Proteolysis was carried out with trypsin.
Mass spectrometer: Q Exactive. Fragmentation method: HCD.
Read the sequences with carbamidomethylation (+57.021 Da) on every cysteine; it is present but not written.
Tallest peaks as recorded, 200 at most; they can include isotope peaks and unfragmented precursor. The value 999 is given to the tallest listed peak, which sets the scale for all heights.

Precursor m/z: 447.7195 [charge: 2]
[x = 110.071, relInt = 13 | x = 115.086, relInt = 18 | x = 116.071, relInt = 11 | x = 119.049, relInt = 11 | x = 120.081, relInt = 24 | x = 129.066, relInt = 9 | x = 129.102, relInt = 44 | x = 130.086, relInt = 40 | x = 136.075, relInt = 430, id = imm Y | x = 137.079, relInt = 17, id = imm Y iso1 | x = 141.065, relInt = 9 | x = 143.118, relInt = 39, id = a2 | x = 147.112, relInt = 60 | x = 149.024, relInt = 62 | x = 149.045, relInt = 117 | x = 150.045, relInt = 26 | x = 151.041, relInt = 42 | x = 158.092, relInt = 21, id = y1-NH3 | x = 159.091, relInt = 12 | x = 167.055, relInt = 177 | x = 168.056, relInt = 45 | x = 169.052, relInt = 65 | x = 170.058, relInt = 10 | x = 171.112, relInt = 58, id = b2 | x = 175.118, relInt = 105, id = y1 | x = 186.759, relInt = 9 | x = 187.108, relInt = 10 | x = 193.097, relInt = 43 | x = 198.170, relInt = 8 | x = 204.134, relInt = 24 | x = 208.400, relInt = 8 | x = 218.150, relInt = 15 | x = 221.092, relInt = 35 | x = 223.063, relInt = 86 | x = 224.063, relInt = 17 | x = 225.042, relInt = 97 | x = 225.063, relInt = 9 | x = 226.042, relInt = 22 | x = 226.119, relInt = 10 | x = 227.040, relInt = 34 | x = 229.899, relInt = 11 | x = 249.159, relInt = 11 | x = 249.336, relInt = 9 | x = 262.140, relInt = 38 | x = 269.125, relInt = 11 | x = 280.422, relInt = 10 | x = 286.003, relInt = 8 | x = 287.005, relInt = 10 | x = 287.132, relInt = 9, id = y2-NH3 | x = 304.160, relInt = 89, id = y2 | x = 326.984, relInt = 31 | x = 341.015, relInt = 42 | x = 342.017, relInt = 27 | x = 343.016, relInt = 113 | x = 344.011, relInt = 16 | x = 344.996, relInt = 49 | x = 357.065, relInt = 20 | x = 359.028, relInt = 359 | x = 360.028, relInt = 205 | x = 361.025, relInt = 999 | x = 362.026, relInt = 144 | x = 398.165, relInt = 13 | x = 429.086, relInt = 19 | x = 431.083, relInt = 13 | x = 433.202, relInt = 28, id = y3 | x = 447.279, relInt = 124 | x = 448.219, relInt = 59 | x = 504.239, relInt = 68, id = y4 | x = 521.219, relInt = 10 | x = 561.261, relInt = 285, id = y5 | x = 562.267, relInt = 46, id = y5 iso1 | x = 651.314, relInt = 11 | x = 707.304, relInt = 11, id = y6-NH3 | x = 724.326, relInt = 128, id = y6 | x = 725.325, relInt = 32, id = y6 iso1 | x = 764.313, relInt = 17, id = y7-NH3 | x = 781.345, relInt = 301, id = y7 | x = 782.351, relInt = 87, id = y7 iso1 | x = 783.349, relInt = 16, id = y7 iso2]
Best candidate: LGYGAEER
Match probability: 99%
Precursor mass error: +0.2 ppm; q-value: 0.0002; Observed mass: 893.424 Da